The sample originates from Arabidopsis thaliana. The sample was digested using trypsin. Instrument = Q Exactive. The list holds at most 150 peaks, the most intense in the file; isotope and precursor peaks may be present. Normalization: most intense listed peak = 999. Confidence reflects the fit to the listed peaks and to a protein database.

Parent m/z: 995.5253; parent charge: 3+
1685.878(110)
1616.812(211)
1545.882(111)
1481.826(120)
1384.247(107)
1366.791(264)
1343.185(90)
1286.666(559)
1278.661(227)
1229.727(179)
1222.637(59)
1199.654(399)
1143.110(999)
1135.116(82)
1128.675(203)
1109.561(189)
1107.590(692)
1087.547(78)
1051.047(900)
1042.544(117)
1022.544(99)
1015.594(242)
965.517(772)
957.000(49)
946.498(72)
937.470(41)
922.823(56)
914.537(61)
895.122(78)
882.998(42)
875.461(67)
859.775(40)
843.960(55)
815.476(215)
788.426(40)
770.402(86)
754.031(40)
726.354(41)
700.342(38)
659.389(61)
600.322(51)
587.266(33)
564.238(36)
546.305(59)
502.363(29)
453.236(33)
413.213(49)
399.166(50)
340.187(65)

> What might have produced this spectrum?
VGQQC(+71.04)LAIGNPFGFDHTLTVGVISGLNR
Conf.: fairly high, 90%

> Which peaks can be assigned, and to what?
546.31	y5
659.39	y6
815.48	y8
914.54	y9
1015.59	y10
1128.68	y11
1229.73	y12
1366.79	y13
1481.83	y14
1685.88	y16
965.52	y18²⁺
1022.54	y19²⁺
1051.05	y20²⁺
1107.59	y21²⁺
1143.11	y22²⁺
1199.65	y23²⁺
1286.67	y24²⁺
413.21	b4
587.27	b5
700.34	b6
957.00	y18-NH3²⁺
1042.54	y20-NH3²⁺

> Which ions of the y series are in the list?
y5, y6, y8, y9, y10, y11, y12, y13, y14, y16, y18, y19, y20, y21, y22, y23 and y24.